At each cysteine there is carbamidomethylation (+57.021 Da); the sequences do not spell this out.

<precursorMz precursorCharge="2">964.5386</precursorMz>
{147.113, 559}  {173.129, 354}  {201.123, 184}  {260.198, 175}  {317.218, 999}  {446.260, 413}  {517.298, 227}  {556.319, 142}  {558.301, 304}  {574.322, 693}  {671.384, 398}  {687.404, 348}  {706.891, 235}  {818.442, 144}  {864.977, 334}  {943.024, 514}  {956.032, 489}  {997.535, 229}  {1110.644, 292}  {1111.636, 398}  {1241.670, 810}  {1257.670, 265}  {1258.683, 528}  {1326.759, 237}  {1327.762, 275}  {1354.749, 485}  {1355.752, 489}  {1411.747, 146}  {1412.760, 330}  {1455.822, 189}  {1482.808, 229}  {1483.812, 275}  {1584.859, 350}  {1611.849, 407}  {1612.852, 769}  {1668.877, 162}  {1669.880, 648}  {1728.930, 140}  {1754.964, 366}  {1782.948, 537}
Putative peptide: TVSGGRLPAGTLMLGAEGIK
Match confidence: 99%
Also possible: nothing close
Elemental formula: C83H146N24O26S; Protein's organism: Sordaria macrospora; Precursor neutral mass: 1927.063 Da
Fragment ions: y1 = 147.11 | a2 = 173.13 | b2 = 201.12 | y2 = 260.20 | y3 = 317.22 | y4 = 446.26 | y5 = 517.30 | b6 = 558.30 | y6 = 574.32 | b7 = 671.38 | y7 = 687.40 | y8 = 818.44 | precursor-NH3 2+ = 956.03 | b11 = 997.54 | b13 = 1241.67 | y13 = 1257.67 | a14 = 1326.76 | a14 13C = 1327.76 | b14 = 1354.75 | b14 13C = 1355.75 | b16 = 1482.81 | b16 13C = 1483.81 | b17 = 1611.85 | b17 13C = 1612.85 | b18 = 1668.88

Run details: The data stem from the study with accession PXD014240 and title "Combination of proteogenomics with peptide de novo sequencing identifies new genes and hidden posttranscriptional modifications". The sample originates from Sordaria macrospora. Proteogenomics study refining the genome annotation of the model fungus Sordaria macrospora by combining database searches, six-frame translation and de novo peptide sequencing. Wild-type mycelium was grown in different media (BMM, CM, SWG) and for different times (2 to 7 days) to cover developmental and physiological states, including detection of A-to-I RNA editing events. Sample details: strain: R19027 (wild type); genotype: wild type; genome: PRJNA391581; material: mycelium; time: 7 days; medium: BMM liquid medium; method: trypsin digestion, pH 8. Proteolytic enzyme: trypsin.